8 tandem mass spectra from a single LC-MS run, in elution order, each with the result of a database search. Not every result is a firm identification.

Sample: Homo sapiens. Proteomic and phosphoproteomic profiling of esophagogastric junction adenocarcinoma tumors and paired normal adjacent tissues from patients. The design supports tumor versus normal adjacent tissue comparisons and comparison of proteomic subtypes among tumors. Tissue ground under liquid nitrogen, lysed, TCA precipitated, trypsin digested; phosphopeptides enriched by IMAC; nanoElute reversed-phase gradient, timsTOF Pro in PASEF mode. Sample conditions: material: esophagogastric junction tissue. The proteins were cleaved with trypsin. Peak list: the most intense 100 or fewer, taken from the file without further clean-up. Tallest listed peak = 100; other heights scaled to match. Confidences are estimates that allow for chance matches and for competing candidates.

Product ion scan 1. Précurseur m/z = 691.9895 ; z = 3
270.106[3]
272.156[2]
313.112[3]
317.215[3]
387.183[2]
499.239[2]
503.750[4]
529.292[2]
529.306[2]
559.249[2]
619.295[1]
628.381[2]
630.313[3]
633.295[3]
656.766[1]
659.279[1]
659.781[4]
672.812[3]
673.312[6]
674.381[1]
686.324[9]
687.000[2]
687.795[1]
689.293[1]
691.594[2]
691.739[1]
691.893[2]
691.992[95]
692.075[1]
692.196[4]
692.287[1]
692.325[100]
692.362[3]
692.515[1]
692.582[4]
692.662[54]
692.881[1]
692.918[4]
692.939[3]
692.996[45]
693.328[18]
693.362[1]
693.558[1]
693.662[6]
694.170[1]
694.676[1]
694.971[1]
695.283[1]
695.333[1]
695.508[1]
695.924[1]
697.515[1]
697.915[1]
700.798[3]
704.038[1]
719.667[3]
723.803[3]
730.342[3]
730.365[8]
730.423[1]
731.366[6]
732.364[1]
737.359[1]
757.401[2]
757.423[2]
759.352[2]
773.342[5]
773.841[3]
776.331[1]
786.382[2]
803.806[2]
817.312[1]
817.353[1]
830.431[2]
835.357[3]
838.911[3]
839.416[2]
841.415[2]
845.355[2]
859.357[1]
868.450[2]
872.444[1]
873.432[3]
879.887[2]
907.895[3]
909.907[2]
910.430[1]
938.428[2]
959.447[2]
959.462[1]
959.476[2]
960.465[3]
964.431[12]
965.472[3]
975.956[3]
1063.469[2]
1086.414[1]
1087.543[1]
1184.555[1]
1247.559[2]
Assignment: RDC(+57.02)AVKPC(+57.02)QSDEVPDGIK (99%)
Mods: carbamidomethylation on C3 and carbamidomethylation on C8; Calculated mass: 2072.9619 Da; Precursor mass error: -7.3 ppm; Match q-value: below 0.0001; Species: Homo sapiens; Observed mass: 2072.947 Da; Order not fixed by the main ion series: D2-A4, V5-K6, P14-D15
Fragment matches: 691.99: parent+++ | 964.43: b17++ | 686.32: parent-NH3+++ | 730.37: b6+ | 731.37: b6+ 13C | 773.34: b13++ | 672.81: y12++ | 723.80: b12++ | 907.90: b16++ | 270.11: internal PDG | 773.84: b13++ 13C | 317.22: y3+ | 1247.56: y11+ | 757.40: y7+ | 786.38: y14++ | 959.45: y17++ | 529.29: y5+ | 659.28: b11++ | 732.36: b6+ 13C2 | 959.46: y9+ | 872.44: y8+ | 1087.54: y10+

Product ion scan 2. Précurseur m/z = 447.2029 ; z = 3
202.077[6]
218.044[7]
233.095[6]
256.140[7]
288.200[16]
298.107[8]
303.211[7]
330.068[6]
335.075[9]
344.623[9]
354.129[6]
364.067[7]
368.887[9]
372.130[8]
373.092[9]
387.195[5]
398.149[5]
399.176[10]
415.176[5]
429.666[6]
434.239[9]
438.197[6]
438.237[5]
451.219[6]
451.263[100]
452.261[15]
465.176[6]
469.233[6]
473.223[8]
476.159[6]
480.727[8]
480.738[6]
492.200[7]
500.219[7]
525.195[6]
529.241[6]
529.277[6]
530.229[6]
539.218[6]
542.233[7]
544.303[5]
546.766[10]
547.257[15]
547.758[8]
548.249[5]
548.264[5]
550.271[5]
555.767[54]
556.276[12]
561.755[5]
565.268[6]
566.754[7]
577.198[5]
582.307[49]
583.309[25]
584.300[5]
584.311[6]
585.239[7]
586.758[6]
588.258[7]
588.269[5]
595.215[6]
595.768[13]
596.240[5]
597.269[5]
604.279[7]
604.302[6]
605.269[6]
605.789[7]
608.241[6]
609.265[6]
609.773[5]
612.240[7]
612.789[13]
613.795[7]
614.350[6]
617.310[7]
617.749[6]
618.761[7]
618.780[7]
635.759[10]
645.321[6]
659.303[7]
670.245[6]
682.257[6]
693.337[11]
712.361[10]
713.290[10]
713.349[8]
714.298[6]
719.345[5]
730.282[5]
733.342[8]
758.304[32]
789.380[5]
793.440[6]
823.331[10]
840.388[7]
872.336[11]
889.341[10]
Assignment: DNNREEMYIR (99%)
Mods: none; Calculated mass: 1338.5986 Da; Precursor mass error: -8.8 ppm; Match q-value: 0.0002; Species: Homo sapiens; Observed mass: 1338.587 Da; Order not fixed by the main ion series: N3-R4, I9-R10
Fragment matches: 451.26: y3+ | 555.77: y8++ | 582.31: y4+ | 758.30: b6+ | 583.31: y4+ 13C | 288.20: y2+ | 547.26: y8-NH3++ | 612.79: y9++ | 693.34: y5-H2O+ | 546.77: y8-H2O++ | 889.34: b7+ | 434.24: y3-NH3+ | 547.76: y8-NH3++ 13C | 604.28: y9-NH3++ | 840.39: y6+ | 500.22: b4+ | 612.24: b5-NH3+ | 202.08: a2+ | 565.27: y4-NH3+ | 584.31: y4+ 13C2 | 548.26: y8-NH3++ 13C2

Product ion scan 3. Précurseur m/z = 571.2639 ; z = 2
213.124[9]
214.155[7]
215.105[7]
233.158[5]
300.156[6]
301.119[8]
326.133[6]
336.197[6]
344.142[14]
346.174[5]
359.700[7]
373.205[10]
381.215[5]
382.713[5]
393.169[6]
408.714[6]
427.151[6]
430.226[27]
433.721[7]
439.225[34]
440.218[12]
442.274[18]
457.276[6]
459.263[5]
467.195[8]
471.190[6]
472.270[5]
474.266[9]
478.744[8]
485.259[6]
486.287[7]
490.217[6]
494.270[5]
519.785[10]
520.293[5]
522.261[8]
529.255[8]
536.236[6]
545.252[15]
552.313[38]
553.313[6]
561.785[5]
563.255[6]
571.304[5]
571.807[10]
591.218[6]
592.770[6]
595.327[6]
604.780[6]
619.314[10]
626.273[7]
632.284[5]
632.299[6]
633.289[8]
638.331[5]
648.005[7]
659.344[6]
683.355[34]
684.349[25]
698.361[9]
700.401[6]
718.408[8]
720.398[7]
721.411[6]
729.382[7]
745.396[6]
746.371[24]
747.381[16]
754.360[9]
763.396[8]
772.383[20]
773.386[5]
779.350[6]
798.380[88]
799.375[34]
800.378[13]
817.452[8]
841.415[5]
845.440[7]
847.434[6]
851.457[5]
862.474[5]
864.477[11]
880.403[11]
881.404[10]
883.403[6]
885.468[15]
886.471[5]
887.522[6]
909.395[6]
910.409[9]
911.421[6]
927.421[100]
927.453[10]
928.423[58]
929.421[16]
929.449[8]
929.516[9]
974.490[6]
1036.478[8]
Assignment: DVEDMITYR (99%)
Mods: none; Calculated mass: 1140.5121 Da; Precursor mass error: +1.0 ppm; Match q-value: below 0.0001; Species: Homo sapiens; Observed mass: 1140.513 Da; Order not fixed by the main ion series: D1-V2, T7-R9
Fragment matches: 927.42: y7+ | 798.38: y6+ | 928.42: y7+ 13C | 552.31: y4+ | 439.23: y3+ | 683.36: y5+ | 929.42: y7+ 13C2 | 344.14: b3+ | 910.41: y7-NH3+ | 215.11: b2+ | 909.40: y7-H2O+ | 326.13: b3-H2O+ | 553.31: y4+ 13C
Looks chimeric with: FLTFDSPEGK, 2+, precursor 570.78. Ions: 430.23: y4+ | 632.28: y6+ | 779.35: y7+ | 880.40: y8+

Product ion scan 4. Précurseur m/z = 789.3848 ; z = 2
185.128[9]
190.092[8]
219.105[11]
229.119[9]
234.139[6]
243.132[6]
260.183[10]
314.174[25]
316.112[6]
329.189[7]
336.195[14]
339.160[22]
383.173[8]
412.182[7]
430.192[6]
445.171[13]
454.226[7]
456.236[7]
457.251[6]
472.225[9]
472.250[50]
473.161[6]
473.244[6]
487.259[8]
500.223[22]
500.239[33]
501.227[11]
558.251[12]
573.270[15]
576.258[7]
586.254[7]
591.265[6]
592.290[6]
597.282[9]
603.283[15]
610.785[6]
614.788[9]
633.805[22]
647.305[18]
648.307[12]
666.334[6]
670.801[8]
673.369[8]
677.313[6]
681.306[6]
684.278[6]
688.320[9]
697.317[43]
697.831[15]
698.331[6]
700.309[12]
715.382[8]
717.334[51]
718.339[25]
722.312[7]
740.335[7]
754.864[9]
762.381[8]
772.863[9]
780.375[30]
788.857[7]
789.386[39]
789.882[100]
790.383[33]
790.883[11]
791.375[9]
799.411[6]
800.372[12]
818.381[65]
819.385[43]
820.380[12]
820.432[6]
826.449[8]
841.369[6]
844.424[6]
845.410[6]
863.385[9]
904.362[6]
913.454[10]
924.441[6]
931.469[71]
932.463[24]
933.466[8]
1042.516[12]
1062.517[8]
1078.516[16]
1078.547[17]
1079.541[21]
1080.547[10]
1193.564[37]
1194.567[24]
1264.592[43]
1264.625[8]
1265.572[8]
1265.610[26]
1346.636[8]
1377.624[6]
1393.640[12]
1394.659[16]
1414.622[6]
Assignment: ALEADFLTNMHTSK (99%)
Mods: none; Calculated mass: 1576.7555 Da; Precursor mass error: -0.3 ppm; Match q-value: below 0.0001; Species: Homo sapiens; Observed mass: 1576.755 Da; Order not fixed by the main ion series: A1-L2, H11-K14
Fragment matches: 931.47: y8+ | 818.38: y7+ | 717.33: y6+ | 472.25: y4+ | 697.32: y12++ | 819.39: y7+ 13C | 1264.59: y11+ | 789.39: parent++ | 1193.56: y10+ | 500.24: b5+ | 780.38: parent-H2O++ | 718.34: y6+ 13C | 314.17: b3+ | 1194.57: y10+ 13C | 1079.54: y9+ 13C | 647.31: b6+ | 1078.55: y9+ | 603.28: y5+ | 648.31: b6+ 13C | 800.37: y7-H2O+ | 700.31: y6-NH3+ | 1393.64: y12+ | 1080.55: y9+ 13C2 | 913.45: y8-H2O+ | 597.28: y10++ | 185.13: b2+ | 688.32: y12-H2O++ | 586.25: y5-NH3+ | 316.11: internal EAD | 1414.62: b13-NH3+ | 243.13: internal LE

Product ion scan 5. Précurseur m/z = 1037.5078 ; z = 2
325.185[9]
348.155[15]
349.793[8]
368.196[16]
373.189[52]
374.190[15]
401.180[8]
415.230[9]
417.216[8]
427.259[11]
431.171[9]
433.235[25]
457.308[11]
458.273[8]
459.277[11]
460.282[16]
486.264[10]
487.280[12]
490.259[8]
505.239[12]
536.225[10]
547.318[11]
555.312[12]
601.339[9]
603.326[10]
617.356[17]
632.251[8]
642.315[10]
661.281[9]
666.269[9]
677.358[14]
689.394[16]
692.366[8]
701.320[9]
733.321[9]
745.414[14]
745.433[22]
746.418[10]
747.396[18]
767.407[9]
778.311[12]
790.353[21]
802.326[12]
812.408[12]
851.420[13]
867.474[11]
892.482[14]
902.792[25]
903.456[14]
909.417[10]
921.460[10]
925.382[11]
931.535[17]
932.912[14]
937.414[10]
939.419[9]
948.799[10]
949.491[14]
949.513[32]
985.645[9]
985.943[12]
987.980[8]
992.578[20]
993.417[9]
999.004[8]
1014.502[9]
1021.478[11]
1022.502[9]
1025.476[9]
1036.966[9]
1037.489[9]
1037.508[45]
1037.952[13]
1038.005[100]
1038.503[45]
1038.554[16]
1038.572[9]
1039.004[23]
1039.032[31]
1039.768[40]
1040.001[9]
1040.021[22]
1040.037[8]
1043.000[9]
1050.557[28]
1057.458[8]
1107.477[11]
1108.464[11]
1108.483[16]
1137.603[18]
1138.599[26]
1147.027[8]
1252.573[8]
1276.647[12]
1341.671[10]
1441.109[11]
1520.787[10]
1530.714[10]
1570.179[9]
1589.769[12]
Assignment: VC(+57.02)LISC(+57.02)GFSTGFGAAINTAK (99%)
Mods: carbamidomethylation on C2 and carbamidomethylation on C6; Calculated mass: 2073.0023 Da; Precursor mass error: -0.6 ppm; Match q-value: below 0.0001; Species: Homo sapiens; Observed mass: 2073.001 Da; Order not fixed by the main ion series: C2-L3, S5-C6, G13-A14, A15-I16, N17-K20
Fragment matches: 1038.01: parent++ 13C | 373.19: b3+ | 1037.51: parent++ | 1038.50: parent++ 13C2 | 949.51: y10+ | 1050.56: y11+ | 433.24: y4+ | 1039.00: parent++ 13C3 | 790.35: b7+ | 1137.60: y12+ | 617.36: y6+ | 374.19: b3+ 13C | 892.48: y9+ | 745.41: y8+ | 851.42: y17++ | 1107.48: b10-H2O+ | 1341.67: y14+ | 486.26: b4+ | 746.42: y8+ 13C | 937.41: b8+ | 415.23: y4-H2O+ | 733.32: b6+ | 458.27: a4+ | 987.98: y19++

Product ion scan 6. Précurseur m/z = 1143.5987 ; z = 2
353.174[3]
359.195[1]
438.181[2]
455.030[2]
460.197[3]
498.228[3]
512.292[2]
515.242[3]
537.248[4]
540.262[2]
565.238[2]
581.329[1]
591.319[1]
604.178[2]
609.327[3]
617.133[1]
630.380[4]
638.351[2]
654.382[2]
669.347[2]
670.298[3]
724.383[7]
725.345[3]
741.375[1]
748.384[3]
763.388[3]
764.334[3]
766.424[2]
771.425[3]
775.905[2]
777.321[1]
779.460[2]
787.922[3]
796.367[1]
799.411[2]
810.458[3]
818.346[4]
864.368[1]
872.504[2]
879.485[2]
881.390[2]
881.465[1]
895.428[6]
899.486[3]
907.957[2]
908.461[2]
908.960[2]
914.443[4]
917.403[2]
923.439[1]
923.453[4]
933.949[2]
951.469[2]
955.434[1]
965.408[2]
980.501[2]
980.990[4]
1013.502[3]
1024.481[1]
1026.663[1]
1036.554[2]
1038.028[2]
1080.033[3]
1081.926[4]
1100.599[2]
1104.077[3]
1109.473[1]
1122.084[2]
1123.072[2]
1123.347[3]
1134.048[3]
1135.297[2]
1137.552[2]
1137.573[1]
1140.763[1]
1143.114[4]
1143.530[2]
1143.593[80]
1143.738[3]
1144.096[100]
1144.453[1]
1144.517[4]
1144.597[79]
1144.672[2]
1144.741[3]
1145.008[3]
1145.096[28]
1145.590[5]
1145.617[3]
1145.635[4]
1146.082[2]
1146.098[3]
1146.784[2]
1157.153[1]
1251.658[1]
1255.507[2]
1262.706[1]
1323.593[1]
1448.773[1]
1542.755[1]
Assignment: TLLGSHGQELLIEGTSLVC(+57.02)MK (99%)
Mods: carbamidomethylation on C19; Calculated mass: 2285.1759 Da; Precursor mass error: +3.0 ppm; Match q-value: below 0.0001; Species: Homo sapiens; Observed mass: 2285.183 Da; Order not fixed by the main ion series: T1-G4, G7-E9, T15-L17, C19-K21
Fragment matches: 1144.10: parent++ 13C | 1143.59: parent++ | 1144.60: parent++ 13C2 | 895.43: y8+ | 923.45: b9+ | 537.25: y4+ | 609.33: b6+ | 908.96: y16++ 13C2 | 1036.55: b10+ | 951.47: y17++ | 908.46: y16++ 13C | 766.42: b15-H2O++ | 438.18: y3+ | 907.96: y16++ | 1024.48: y9+ | 1262.71: b12+ | 591.32: b6-H2O+ | 1448.77: b14+ | 1137.57: y10+

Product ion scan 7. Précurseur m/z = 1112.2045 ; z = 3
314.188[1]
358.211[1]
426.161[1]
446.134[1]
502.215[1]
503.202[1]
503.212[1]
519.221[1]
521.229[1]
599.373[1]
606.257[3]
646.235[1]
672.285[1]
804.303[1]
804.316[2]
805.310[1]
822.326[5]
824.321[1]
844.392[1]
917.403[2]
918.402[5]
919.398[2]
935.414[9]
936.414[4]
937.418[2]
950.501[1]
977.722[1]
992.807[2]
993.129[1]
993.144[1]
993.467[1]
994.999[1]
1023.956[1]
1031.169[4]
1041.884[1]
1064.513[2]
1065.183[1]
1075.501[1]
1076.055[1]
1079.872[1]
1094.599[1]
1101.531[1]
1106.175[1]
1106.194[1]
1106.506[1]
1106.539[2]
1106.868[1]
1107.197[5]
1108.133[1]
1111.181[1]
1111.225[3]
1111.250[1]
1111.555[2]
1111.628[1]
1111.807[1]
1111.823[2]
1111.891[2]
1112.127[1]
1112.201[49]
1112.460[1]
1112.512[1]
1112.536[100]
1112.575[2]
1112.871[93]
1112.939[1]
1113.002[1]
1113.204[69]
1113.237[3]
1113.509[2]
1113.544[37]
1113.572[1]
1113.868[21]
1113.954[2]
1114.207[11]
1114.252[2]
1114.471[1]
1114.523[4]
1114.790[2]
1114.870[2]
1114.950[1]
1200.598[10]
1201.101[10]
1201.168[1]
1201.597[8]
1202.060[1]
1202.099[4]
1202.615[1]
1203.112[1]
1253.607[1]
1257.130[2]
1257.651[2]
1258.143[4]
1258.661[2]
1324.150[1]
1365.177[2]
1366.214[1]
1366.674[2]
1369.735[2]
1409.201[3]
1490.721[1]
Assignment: SGTIC(+57.02)SSELPGAFEAAGFHLNEHLYNMIIR (60%) or another sequence or form (40%)
Observed mass: 3333.592 Da
Fragment matches: 1112.54: parent+++ 13C | 1112.87: parent+++ 13C2 | 1113.20: parent+++ 13C3 | 1112.20: parent+++ | 1201.10: y21++ 13C | 1200.60: y21++ | 935.41: b9+ | 1201.60: y21++ 13C2 | 822.33: b8+ | 1202.10: y21++ 13C3 | 936.41: b9+ 13C | 606.26: b6+ | 1257.13: y22++ | 937.42: b9+ 13C2 | 1365.18: y24++ | 804.32: b8-H2O+ | 917.40: b9-H2O+ | 519.22: b5+ | 1106.19: parent-H2O+++

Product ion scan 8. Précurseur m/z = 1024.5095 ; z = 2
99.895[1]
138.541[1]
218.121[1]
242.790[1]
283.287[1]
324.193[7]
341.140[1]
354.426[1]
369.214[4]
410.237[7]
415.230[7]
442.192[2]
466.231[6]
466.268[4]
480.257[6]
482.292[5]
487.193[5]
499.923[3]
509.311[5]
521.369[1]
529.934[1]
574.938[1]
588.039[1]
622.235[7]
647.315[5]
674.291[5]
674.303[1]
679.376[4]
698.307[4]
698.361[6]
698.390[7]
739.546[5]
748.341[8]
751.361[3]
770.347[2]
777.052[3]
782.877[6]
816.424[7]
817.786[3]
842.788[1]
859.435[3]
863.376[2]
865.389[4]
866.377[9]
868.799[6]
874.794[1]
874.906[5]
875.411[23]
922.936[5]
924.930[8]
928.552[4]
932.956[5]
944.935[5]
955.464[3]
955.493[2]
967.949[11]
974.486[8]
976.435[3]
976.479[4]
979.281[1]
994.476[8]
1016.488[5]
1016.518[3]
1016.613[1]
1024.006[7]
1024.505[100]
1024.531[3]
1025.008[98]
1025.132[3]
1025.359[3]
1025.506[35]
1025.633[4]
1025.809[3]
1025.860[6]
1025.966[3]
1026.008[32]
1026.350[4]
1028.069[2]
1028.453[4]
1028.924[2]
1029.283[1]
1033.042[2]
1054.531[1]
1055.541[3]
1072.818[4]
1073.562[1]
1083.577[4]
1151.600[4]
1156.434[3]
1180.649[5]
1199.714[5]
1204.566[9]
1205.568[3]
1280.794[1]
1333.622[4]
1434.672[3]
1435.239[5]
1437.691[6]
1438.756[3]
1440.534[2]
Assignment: SVLNSITEEVLDHMGTFR (90%)
Mods: none; Calculated mass: 2047.0044 Da; Precursor mass error: +0.0 ppm; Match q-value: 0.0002; Species: Homo sapiens; Observed mass: 2047.004 Da; Order not fixed by the main ion series: S1-L3, N4-I6, E9-V10, G15-R18
Fragment matches: 1024.51: parent++ | 1025.01: parent++ 13C | 1025.51: parent++ 13C2 | 1204.57: y10+ | 748.34: y6+ | 698.36: b7-NH3+ | 480.26: y4+ | 1437.69: b13+ | 874.91: y15++ | 922.94: y16-NH3++ | 976.48: y8+ | 1333.62: y11+ | 1205.57: y10+ 13C | 955.46: b9-H2O+ | 1055.54: b10-NH3+ | 1434.67: y12+ | 863.38: y7+ | 1054.53: b10-H2O+